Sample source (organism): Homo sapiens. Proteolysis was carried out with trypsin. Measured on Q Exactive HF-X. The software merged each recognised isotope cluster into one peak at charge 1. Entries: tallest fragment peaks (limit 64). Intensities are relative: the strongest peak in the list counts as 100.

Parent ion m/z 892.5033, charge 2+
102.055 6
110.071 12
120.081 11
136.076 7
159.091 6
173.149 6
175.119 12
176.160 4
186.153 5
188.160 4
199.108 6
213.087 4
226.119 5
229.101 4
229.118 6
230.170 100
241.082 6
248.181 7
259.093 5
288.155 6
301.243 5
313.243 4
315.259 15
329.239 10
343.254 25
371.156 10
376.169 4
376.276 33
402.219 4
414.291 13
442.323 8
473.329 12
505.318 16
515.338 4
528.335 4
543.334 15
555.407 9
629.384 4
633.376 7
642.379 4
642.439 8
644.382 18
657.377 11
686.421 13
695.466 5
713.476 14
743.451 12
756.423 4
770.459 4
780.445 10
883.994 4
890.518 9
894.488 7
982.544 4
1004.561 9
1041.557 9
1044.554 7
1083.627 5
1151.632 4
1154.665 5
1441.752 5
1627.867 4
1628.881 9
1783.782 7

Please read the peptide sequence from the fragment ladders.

Charge 2+ and m/z 892.5033 put the neutral mass of the precursor at 1782.992 Da.

y fragments, read from the C-terminus, starting with one water and one proton (19.018):
y1 376.276: +357.258 = K(+229.16)
y2 505.318: +129.042 = E
y3 633.376: +128.058 = Q
y4 780.445: +147.069 = F
y5 894.488: +114.043 = N
y6 1041.557: +147.069 = F
y(n) 1441.752: +400.195 = a gap, left open
Whole peptide (MH+) minus the last y ion: 342.25 = L/I with the terminal +229.16

The b ladder begins at 1.007 (a proton) and is read from the N-terminus:
b1 343.254: +342.247 = L/I with the terminal +229.16
b2 414.291: +71.037 = A
b3 543.334: +129.043 = E
b4 644.382: +101.048 = T
b5 743.451: +99.069 = V
b6 890.518: +147.067 = F
b7 1004.561: +114.043 = N
b8 1151.632: +147.071 = F
Remaining mass between the last b ion and MH+ - H2O: 614.36 = a gap, left open

The peptide assignment is (+229.16)-LAETVFNFQEK(+229.16), for which the calculated mass is 1782.992 Da. The masses do not tell L from I, so that choice is not read from the ladders.

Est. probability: 0.99
What each peak is:
* 102.055 = Imm-E
* 120.081 = Imm-F
* 230.170 = whole tag
* 315.259 = a1
* 343.254 = b1
* 376.276 = y1
* 414.291 = b2
* 505.318 = y2
* 515.338 = a3
* 543.334 = b3
* 633.376 = y3
* 644.382 = b4
* 743.451 = b5
* 780.445 = y4
* 883.994 = precursor-NH3 2+
* 890.518 = b6
* 894.488 = y5
* 1004.561 = b7
* 1041.557 = y6
* 1151.632 = b8
* 1441.752 = y10